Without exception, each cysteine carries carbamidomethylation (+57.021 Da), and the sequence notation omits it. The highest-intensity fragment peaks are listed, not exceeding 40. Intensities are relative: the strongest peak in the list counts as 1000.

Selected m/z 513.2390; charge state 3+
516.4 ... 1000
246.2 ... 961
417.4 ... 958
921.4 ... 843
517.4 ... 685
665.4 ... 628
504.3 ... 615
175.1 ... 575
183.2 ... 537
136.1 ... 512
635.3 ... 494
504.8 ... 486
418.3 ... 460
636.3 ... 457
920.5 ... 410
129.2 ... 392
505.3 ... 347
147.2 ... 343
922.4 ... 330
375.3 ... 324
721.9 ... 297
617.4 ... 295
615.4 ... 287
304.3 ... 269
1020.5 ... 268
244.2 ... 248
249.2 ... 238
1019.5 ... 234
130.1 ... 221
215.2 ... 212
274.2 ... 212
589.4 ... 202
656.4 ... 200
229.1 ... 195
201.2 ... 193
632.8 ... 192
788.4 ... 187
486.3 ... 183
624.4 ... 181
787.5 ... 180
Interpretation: CLEFDFHDVEVK [0.99]
PTMs: only the fixed ones; Chemical formula: C69H100N16O22S; Precursor mass error: +2.1 ppm; Explained intensity: 22%; Bond coverage: 6 of 11; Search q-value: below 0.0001; Source protein: tRNA pseudouridine synthase Pus10 (pus10, A9A215); Residues whose order the peaks leave open: C1-L2, E3-D5, F6-H7, D8-V9
Identified fragments:
516.4 ... 1000 = none
246.2 ... 961 = y2
417.4 ... 958 = none
921.4 ... 843 = none
517.4 ... 685 = none
665.4 ... 628 = b5
504.3 ... 615 = none
175.1 ... 575 = none
183.2 ... 537 = none
136.1 ... 512 = none
635.3 ... 494 = none
504.8 ... 486 = none
418.3 ... 460 = none
636.3 ... 457 = none
920.5 ... 410 = none
129.2 ... 392 = y1-H2O
505.3 ... 347 = none
147.2 ... 343 = y1
922.4 ... 330 = none
375.3 ... 324 = y3
721.9 ... 297 = none
617.4 ... 295 = none
615.4 ... 287 = none
304.3 ... 269 = none
1020.5 ... 268 = none
244.2 ... 248 = none
249.2 ... 238 = none
1019.5 ... 234 = none
130.1 ... 221 = none
215.2 ... 212 = none
274.2 ... 212 = b2
589.4 ... 202 = y5
656.4 ... 200 = none
229.1 ... 195 = y2-NH3
201.2 ... 193 = none
632.8 ... 192 = y10^2+
788.4 ... 187 = none
486.3 ... 183 = none
624.4 ... 181 = none
787.5 ... 180 = none

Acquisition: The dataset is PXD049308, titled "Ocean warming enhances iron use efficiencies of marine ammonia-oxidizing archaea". Sample origin: Nitrosopumilus maritimus SCM1. Sample details: strain: SCM1; material: whole cells; medium: trace metal clean medium with 1 mM ammonia. The proteins were cleaved with trypsin. The data come from Orbitrap Fusion. Fragment tolerance: 0.5 m/z.